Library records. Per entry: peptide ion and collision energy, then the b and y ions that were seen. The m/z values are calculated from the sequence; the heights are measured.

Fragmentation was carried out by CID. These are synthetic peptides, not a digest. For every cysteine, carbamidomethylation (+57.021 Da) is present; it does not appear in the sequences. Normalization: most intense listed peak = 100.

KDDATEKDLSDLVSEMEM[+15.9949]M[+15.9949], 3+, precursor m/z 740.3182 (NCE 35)
715.854 [100] (b13++)
1027.451 [88] (b18++)
953.933 [57] (b17++)
789.246 [44] (y6)
889.412 [37] (b16++)
823.891 [34] (b15++)
666.320 [24] (b12++)
573.172 [14] (y4)
609.778 [12] (b11++)
759.370 [12] (b14++)
888.315 [11] (y7)
313.089 [10] (y2)
702.214 [9] (y5)
508.748 [7] (b9++)
660.284 [5] (b6)
442.131 [5] (y3)
1001.399 [4] (y8)
552.264 [4] (b10++)
930.899 [4] (y16++)
1203.458 [3] (y10)
988.413 [3] (y17++)
788.378 [3] (b7)
1045.926 [2] (y18++)
903.405 [2] (b8)
1116.426 [2] (y9)
531.241 [2] (b5)
452.206 [2] (b8++)
430.193 [2] (b4)
1016.490 [2] (b9)
895.381 [1] (y15++)
844.857 [1] (y14++)
780.336 [1] (y13++)
359.156 [1] (b3)
1218.548 [1] (b11)
1103.521 [1] (b10)
244.129 [1] (b2)
1316.542 [1] (y11)
394.693 [1] (b7++)
1331.633 [1] (b12)
1431.569 [1] (y12)
1430.701 [1] (b13)
266.124 [1] (b5++)
1559.664 [1] (y13)
1517.733 [1] (b14)
1646.776 [1] (b15)

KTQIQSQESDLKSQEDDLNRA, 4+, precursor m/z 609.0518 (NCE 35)
745.858 [100] (y13++)
810.379 [70] (y14++)
472.246 [39] (b8++)
702.342 [36] (y12++)
588.286 [34] (y10++)
588.310 [34] (y5)
801.410 [34] (b14++)
577.623 [28] (b15+++)
644.828 [27] (y11++)
703.337 [22] (y6)
573.275 [20] (b10++)
473.283 [20] (y4)
471.293 [19] (b4)
654.308 [19] (b17+++)
654.971 [19] (y17+++)
599.351 [18] (b5)
686.383 [16] (b6)
360.199 [15] (y3)
980.958 [15] (b17++)
865.931 [14] (b15++)
737.381 [13] (b13++)
917.924 [12] (y16++)
692.003 [12] (b18+++)
692.666 [12] (y18+++)
814.442 [11] (b7)
407.725 [9] (b7++)
693.865 [9] (b12++)
343.695 [9] (b6++)
515.762 [9] (b9++)
583.275 [9] (y15+++)
981.954 [8] (y17++)
534.609 [6] (b14+++)
540.588 [6] (y14+++)
629.817 [6] (b11++)
300.179 [6] (b5++)
491.923 [6] (b13+++)
358.208 [5] (b3)
497.574 [5] (y13+++)
874.408 [4] (y15++)
943.484 [4] (b8)
352.172 [4] (y6++)
923.445 [4] (b16++)
782.051 [4] (b20+++)
769.035 [4] (y20+++)
615.966 [3] (b16+++)
524.239 [3] (y9++)
832.380 [3] (y7)
230.150 [2] (b2)
237.145 [2] (y4++)
480.723 [2] (y8++)
468.564 [1] (y12+++)
416.693 [1] (y7++)
294.659 [1] (y5++)
1047.470 [1] (y9)
1030.516 [1] (b9)
246.156 [1] (y2)
960.438 [1] (y8)
430.221 [1] (y11+++)
236.150 [1] (b4++)
1145.543 [1] (b10)
1038.496 [1] (y18++)
612.285 [1] (y16+++)
1258.627 [1] (b11)
1102.525 [1] (y19++)
1288.649 [1] (y11)
1037.500 [1] (b18++)
1386.722 [1] (b12)
1094.522 [1] (b19++)
1403.676 [1] (y12)
1172.572 [1] (b20++)

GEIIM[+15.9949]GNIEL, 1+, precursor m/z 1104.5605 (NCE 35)
973.466 [100] (b9)
844.423 [60] (b8)
805.412 [22] (y7)
692.328 [21] (y6)
731.339 [18] (b7)
918.496 [11] (y8)
560.275 [7] (b5)
545.293 [6] (y5)
617.296 [5] (b6)
374.229 [3] (y3)
488.271 [3] (y4)
413.239 [1] (b4)
1047.539 [1] (y9)

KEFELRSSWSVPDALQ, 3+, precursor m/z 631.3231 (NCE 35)
873.446 [100] (b15++)
675.346 [23] (b11++)
816.904 [16] (b14++)
543.277 [8] (y5)
817.912 [5] (y14++)
882.434 [3] (y15++)
582.296 [3] (b9++)
781.386 [2] (b13++)
623.315 [1] (y11++)
260.160 [1] (y2)
890.473 [1] (b7)
723.872 [1] (b12++)
729.378 [1] (y7)
803.441 [1] (b6)
744.378 [1] (y13++)
446.225 [1] (y4)
642.346 [1] (y6)
489.256 [1] (b8++)
331.198 [1] (y3)
402.224 [1] (b6++)
1002.489 [1] (y9)
534.256 [1] (b4)
258.145 [1] (b2)
647.340 [1] (b5)
405.213 [1] (b3)
1349.685 [1] (b11)
915.457 [1] (y8)
324.174 [1] (b5++)
267.632 [1] (b4++)
1163.584 [1] (b9)
977.505 [1] (b8)
203.110 [1] (b3++)
1250.616 [1] (b10)

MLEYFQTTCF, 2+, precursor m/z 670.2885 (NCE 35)
812.365 [100] (b6)
528.212 [89] (y4)
656.271 [67] (y5)
684.306 [31] (b5)
326.117 [28] (y2)
803.339 [28] (y6)
1014.460 [24] (b8)
913.412 [23] (b7)
537.238 [22] (b4)
427.165 [22] (y3)
1174.491 [21] (b9)
966.403 [18] (y7)
374.174 [13] (b3)
245.132 [6] (b2)
1095.445 [3] (y8)
1208.529 [1] (y9)

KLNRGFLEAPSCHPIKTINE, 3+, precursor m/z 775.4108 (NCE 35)
1032.065 [100] (b18++)
958.547 [79] (b8)
814.467 [73] (y7)
755.883 [58] (b13++)
683.843 [49] (y12++)
1029.584 [49] (b9)
860.951 [45] (b15++)
924.999 [43] (b16++)
648.324 [32] (y11++)
515.296 [17] (b9++)
687.353 [16] (b12++)
604.330 [15] (y5)
951.526 [12] (y8)
1089.086 [12] (b19++)
262.103 [11] (y2)
804.409 [10] (b14++)
804.906 [10] (y14++)
717.414 [9] (y6)
476.235 [8] (y4)
476.267 [8] (y8++)
479.777 [8] (b8++)
1098.565 [8] (y19++)
1295.641 [8] (y11)
975.523 [8] (b17++)
748.364 [8] (y13++)
829.504 [8] (b7)
716.420 [7] (b6)
563.822 [7] (b10++)
906.951 [5] (y16++)
607.338 [5] (b11++)
415.256 [5] (b7++)
1510.758 [4] (b13)
512.330 [4] (b4)
1198.589 [4] (y10)
599.798 [4] (y10++)
556.282 [3] (y9++)
569.352 [3] (b5)
1111.556 [3] (y9)
407.737 [3] (y7++)
985.002 [3] (y17++)
1042.023 [3] (y18++)
1373.699 [2] (b12)
375.187 [2] (y3)
1213.669 [2] (b11)
1366.678 [2] (y12)
1126.637 [1] (b10)
359.211 [1] (y6++)
285.180 [1] (b5++)
242.186 [1] (b2)
878.440 [1] (y15++)
356.229 [1] (b3)
302.669 [1] (y5++)
1495.721 [1] (y13)
1720.895 [1] (b15)
1608.805 [1] (y14)
1607.811 [1] (b14)

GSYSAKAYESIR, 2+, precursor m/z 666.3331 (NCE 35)
738.378 [100] (y6)
866.473 [50] (y7)
937.510 [23] (y8)
375.235 [22] (y3)
512.775 [19] (y9++)
594.288 [18] (b6)
594.306 [18] (y10++)
1024.542 [15] (y9)
504.278 [15] (y4)
957.431 [11] (b9)
466.193 [7] (b5)
433.740 [6] (y7++)
469.259 [5] (y8++)
828.389 [5] (b8)
395.156 [4] (b4)
637.822 [4] (y11++)
1157.547 [3] (b11)
1044.463 [3] (b10)
288.203 [2] (y2)
1187.605 [1] (y10)
579.277 [1] (b11++)
308.124 [1] (b3)
333.166 [1] (b7++)
479.219 [1] (b9++)

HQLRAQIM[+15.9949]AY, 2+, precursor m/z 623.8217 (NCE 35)
606.347 [100] (b5)
533.285 [95] (b9++)
497.766 [69] (b8++)
424.248 [20] (b7++)
847.490 [16] (b7)
981.519 [15] (y8)
868.435 [11] (y7)
734.406 [10] (b6)
1109.577 [10] (y9)
1065.562 [7] (b9)
555.292 [7] (y9++)
513.238 [6] (y4)
266.125 [6] (b2)
400.154 [5] (y3)
182.081 [4] (y1)
641.296 [4] (y5)
535.310 [4] (b4)
379.209 [4] (b3)
253.118 [3] (y2)
491.263 [3] (y8++)
994.525 [2] (b8)
712.333 [2] (y6)

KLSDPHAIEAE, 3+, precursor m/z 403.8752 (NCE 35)
531.783 [100] (b10++)
532.261 [70] (y5)
383.690 [36] (y7++)
444.245 [26] (b4)
496.264 [25] (b9++)
148.060 [15] (y1)
219.098 [6] (y2)
431.743 [4] (b8++)
541.262 [3] (y10++)
541.298 [3] (b5)
339.682 [2] (b6++)
348.140 [1] (y3)
484.720 [1] (y9++)
461.224 [1] (y4)
335.164 [1] (y6++)
678.357 [1] (b6)
242.186 [1] (b2)
441.204 [1] (y8++)
329.218 [1] (b3)
749.394 [1] (b7)
165.113 [1] (b3++)
669.320 [1] (y6)
766.373 [1] (y7)
881.400 [1] (y8)
991.521 [1] (b9)